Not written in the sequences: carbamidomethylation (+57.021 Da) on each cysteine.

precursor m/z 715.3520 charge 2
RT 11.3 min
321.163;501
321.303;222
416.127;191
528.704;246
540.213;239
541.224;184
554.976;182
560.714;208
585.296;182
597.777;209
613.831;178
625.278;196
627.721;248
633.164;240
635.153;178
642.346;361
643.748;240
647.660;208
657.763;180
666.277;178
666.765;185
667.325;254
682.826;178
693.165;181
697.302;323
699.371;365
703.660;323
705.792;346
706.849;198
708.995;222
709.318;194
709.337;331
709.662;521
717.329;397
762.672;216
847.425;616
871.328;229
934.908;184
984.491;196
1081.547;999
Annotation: 847.425 = y_7 | 984.491 = y_8 +H | 1081.547 = y_9 +P | 706.849 = precursor-NH3 2+
First choice: PGGHPHNWTAISR (confidence 55%) / GYKPHKESAEQR (confidence 15%)
Different peptides fit this precursor.
Neutral mass: 1428.689 Da

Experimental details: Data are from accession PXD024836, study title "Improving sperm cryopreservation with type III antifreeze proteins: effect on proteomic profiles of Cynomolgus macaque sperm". Conditions of this sample: organism: Macaca fascicularis; material: sperm. The digest was prepared with trypsin. The instrument used was timsTOF Pro.